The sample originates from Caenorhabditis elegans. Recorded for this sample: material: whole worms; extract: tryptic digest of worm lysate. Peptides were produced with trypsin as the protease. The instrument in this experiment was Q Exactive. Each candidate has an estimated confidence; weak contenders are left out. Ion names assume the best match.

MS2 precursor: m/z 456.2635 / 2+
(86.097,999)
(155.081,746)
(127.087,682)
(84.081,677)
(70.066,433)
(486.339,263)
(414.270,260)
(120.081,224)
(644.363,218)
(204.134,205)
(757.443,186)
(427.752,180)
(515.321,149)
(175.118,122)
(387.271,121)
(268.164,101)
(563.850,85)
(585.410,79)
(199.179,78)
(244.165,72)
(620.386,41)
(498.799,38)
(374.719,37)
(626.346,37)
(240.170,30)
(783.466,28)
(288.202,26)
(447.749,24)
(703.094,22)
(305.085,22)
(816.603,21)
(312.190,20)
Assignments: 70.066 (immonium P), 84.081 (immonium K-NH3), 86.097 (immonium L/I), 127.087 (a2), 155.081 (b2), 204.134 (y2), 240.170 (a3), 268.164 (b3), 312.190 (int(TPI)), 414.270 (y4), 427.752 (y8++), 447.749 (p-NH3++), 515.321 (y5), 626.346 (y6-H2O), 644.363 (y6), 757.443 (y7)
Sequence: GPLETPIGK
Match probability: 99%
Next best: none
Explained intensity: 79%; Bond coverage: 6 of 8; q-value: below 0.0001; Protein match: Probable isocitrate dehydrogenase [NAD] subunit alpha, mitochondrial (idha-1, Q93714); Residues: 90-98; Species: Caenorhabditis elegans; Residues whose order the peaks leave open: P6-I7, G8-K9